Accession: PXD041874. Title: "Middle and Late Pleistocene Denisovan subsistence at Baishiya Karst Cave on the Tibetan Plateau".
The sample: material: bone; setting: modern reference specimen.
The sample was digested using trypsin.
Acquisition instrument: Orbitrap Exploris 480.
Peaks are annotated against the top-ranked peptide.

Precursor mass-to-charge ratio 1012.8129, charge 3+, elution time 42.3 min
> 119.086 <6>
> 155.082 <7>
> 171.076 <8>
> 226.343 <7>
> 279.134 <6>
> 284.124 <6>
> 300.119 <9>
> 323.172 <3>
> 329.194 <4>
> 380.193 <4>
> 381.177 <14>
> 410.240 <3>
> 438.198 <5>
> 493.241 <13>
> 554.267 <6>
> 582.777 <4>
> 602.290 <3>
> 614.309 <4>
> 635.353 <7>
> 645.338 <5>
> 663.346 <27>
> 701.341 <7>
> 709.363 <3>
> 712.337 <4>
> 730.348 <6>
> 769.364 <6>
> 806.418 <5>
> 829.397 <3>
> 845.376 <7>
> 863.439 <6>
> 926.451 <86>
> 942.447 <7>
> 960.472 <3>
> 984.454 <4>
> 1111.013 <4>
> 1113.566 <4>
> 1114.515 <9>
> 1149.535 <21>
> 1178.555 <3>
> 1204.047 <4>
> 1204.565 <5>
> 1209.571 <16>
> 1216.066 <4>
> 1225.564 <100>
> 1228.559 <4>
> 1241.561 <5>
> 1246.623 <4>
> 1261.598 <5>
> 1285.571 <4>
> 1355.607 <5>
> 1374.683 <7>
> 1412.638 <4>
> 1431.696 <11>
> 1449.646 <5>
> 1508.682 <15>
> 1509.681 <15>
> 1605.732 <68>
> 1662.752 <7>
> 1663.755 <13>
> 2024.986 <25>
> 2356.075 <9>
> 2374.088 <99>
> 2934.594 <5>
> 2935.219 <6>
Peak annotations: 329.19 [y3], 614.31 [y6], 701.34 [y7], 829.40 [y9], 926.45 [y10], 1225.56 [y13], 1508.68 [y16], 1605.73 [y17], 1662.75 [y18], 2374.09 [y25], 663.35 [b8], 1246.62 [b14], 1374.68 [b15], 1431.70 [b16], 2356.08 [y25-H2O], 323.17 [b4-H2O], 645.34 [b8-H2O], 635.35 [a8], 155.08 [int(GP)], 171.08 [int(P[Oxidation]G)], 284.12 [int(PGE)], 300.12 [int(GEP[Oxidation])], 380.19 [int(PGPQ)], 381.18 [int(PPGE)], 493.24 [int(P[Oxidation]GPPGA)], 1509.68 [y16 iso1], 1663.76 [y18 iso1]
Proposed peptide: GLP[Oxidation]GPPGAPGPQGFQGPPGEP[Oxidation]GEPGASGPMGPR (prob. 0.30); alternatively GLP[Oxidation]GPPGAPGPQGFQGPP[Oxidation]GEPGEPGASGPMGPR (prob. 0.05)
Observed mass: 3035.417 Da